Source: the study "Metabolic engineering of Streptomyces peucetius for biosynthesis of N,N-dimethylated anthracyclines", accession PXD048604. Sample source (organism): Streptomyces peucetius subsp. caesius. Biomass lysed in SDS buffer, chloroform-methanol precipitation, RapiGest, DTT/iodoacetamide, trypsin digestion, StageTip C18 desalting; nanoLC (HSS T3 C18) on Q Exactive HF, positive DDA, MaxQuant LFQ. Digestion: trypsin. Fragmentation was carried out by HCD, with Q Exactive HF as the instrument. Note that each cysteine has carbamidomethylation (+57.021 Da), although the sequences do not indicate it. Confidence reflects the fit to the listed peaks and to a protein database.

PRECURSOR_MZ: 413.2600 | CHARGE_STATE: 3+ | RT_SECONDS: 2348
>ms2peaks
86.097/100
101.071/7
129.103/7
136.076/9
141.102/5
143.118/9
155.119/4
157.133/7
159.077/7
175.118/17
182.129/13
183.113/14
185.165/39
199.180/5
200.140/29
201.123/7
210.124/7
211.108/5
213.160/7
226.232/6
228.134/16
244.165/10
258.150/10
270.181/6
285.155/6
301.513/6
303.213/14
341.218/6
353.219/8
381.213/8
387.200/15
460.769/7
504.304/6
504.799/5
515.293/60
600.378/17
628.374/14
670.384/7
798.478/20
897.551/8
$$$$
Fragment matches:
ion	m/z
y(2) +RK	303.21
y(4) +PD	515.29
y(4)++	258.15
y(5) +L	628.37
y(7) +GL	798.48
y(8) +V	897.55
b(2) +LV	213.16
b(3) +Q	341.22
y(1)-H2O	129.10
y(9)-H2O++	504.30
y(9)-NH3++	504.80
a(2)	185.17
int(VQ-CO)	200.14
int(VQ)	228.13
int(VGL)	270.18
int(QVG)	285.16
imm. L/I	86.10
imm. Q	101.07
Candidates, best first:
- LVQVGLLPDRK, 99%
Elemental formula: C56H100N16O15
Calculated monoisotopic mass: 1236.7554 Da
Error: +2.2 ppm
Matched intensity: 66%
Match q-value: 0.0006